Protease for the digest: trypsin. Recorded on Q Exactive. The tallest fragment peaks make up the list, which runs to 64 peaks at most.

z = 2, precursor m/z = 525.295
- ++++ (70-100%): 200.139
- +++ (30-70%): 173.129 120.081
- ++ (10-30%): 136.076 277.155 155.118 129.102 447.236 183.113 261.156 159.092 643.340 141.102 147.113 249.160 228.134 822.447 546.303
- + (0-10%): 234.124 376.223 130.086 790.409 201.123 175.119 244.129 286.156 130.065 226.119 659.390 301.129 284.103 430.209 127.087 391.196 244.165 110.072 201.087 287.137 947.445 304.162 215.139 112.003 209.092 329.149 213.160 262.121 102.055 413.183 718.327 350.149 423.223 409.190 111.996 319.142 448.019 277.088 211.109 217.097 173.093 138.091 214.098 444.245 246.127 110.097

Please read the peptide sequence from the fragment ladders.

In neutral form, the 2+ precursor at m/z 525.295 has a mass of 1048.575 Da.

With water plus a proton (19.018) as the starting point, the y ladder from the C-terminus reads:
y1 147.113: +128.095 = K
y2 261.156: +114.043 = N
y3 447.236: +186.080 = W
y4 546.303: +99.067 = V
y5 659.390: +113.087 = L/I
y6 822.447: +163.057 = Y
Last y ion to whole peptide (MH+): 227.14 = possibly A + R, or L/I + N, or Q + V

b series (read from the N-terminus; start 1.007, a proton):
b2 228.134: +227.127 = possibly A + R, or L/I + N, or Q + V
b3 391.196: +163.062 = Y

Partial sequence: [227.127 Da]YLVWNK. L = Leu or Ile.

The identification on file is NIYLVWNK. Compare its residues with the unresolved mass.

227.127 = NI (calculated 227.127)
Peptide mass: 1048.571 Da (calculated).

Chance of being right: 0.99
Interpreted peaks: {"y1 +K": 147.113, "y2 +N": 261.156, "y3 +W": 447.236, "y4 +V": 546.303, "y5 +L": 659.390, "y6 +Y": 822.447, "b2 +NI": 228.134, "b3 +Y": 391.196, "y1-H2O": 129.102, "y1-NH3": 130.086, "y2-NH3": 244.129, "y3-NH3": 430.209, "b2-NH3": 211.109, "a2": 200.139, "internal-LV": 213.160, "internal-IY-CO": 249.160, "internal-IY": 277.155, "internal-VW": 286.156, "internal-WN": 301.129, "internal-YLV": 376.223, "immonium Y": 136.076, "immonium W": 159.092}